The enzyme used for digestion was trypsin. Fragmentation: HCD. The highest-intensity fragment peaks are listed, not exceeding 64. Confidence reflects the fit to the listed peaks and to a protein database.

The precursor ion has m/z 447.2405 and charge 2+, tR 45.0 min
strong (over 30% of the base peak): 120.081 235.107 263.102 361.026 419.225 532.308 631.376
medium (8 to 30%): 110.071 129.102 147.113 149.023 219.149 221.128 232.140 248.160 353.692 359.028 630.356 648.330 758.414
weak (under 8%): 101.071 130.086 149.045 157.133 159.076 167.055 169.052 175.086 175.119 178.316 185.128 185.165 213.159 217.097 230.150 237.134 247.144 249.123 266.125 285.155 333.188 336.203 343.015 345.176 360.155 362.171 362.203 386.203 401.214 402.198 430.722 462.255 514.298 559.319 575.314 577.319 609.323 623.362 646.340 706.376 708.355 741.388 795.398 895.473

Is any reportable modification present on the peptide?
No, none to report.

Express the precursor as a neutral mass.
892.466 Da, from (m/z − 1.00728) × 2.

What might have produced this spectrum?
1) DFVLGNTK [near certain]

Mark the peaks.
m/z 120.081: immonium F
m/z 129.102: y(1)-H2O
m/z 130.086: y(1)-NH3
m/z 147.113: y(1)
m/z 185.165: VL-CO internal
m/z 213.159: VL internal
m/z 219.149: FV-CO internal
m/z 230.150: y(2)-H2O
m/z 235.107: a(2)
m/z 247.144: FV internal
m/z 248.160: y(2)
m/z 263.102: b(2)
m/z 285.155: LGN internal
m/z 345.176: y(3)-NH3
m/z 362.171: b(3)
m/z 362.203: y(3)
m/z 386.203: LGNT internal
m/z 401.214: y(4)-H2O
m/z 402.198: y(4)-NH3
m/z 419.225: y(4)
m/z 514.298: y(5)-H2O
m/z 532.308: y(5)
m/z 631.376: y(6)

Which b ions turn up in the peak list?
b2 and b3.

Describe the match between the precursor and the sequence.
The computed m/z is 447.2400; the error is therefore +1.1 ppm.